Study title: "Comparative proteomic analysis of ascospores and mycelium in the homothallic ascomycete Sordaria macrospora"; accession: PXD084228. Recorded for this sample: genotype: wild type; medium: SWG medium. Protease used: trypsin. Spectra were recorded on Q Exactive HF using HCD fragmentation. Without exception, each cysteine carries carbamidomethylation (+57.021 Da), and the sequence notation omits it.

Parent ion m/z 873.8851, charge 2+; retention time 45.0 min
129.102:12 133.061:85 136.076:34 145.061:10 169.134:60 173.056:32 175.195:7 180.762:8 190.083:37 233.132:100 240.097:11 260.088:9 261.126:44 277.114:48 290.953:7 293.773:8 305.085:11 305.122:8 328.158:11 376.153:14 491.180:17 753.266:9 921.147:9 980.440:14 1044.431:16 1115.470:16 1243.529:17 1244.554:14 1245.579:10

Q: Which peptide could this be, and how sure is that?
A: M[+15.9949]LDDFDKYAQQVSGN
Confidence: almost certain
Runners-up: n/a

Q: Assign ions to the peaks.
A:
y1	133.061
y2	190.083
y3	277.114
b2	261.126
b3	376.153
b4	491.180
b8	1044.431
b9	1115.470
b10	1243.529
y2-NH3	173.056
y3-NH3	260.088
b8-CH4SO	980.440
a2	233.132
internal SG	145.061
internal AQQ	328.158
imm(Y)	136.076